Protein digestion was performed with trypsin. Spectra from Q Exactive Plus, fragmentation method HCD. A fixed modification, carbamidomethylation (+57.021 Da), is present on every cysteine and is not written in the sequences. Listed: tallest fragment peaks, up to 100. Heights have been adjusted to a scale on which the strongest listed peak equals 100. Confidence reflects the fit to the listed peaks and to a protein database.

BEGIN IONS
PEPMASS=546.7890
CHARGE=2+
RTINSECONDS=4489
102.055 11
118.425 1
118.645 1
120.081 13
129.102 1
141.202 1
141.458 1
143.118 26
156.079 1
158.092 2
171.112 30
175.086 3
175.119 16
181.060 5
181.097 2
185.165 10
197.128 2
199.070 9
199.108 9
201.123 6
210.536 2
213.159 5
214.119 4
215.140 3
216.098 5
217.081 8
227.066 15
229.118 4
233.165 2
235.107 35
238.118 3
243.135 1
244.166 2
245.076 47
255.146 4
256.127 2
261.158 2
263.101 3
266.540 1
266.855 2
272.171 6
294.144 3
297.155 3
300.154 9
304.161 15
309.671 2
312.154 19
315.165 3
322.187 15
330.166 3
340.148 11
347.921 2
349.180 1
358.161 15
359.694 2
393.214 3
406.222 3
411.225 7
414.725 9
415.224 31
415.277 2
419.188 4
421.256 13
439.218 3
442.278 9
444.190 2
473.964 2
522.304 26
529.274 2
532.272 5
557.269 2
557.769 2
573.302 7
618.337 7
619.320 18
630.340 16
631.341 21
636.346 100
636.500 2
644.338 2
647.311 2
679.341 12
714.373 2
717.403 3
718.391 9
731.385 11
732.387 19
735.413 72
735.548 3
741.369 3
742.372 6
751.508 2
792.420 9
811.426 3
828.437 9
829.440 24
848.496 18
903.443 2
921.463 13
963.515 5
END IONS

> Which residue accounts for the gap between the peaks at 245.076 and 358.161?
Peak-to-peak difference 113.085; matches leucine or isoleucine (L/I), residue mass 113.084.

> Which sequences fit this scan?
EDIVNTVFR (99%)

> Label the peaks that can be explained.
a1 = 102.055, F immonium = 120.081, y1-NH3 = 158.092, y1 = 175.119, internal IV-CO = 185.165, internal TV = 201.123, internal IV = 213.159, internal VN = 214.119, internal NT = 216.098, a2 = 217.081, b2-H2O = 227.066, internal DI = 229.118, b2 = 245.076, internal VNT-H2O = 297.155, y5-H2O++ = 309.671, internal VNT = 315.165, y2 = 322.187, a3 = 330.166, b3-H2O = 340.148, b3 = 358.161, y6-NH3++ = 359.694, y3 = 421.256, b4-H2O = 439.218, y4 = 522.304, y5-H2O = 618.337, y5-NH3 = 619.320, y5 = 636.346, y6-H2O = 717.403, y6-NH3 = 718.391, y6 = 735.413, y7 = 848.496
Apparently also in the isolation window: DFPTGMGIPR [z=2] - b2 = 263.101, y2 = 272.171, y4 = 442.278, y6 = 630.340, y7 = 731.385, y8 = 828.437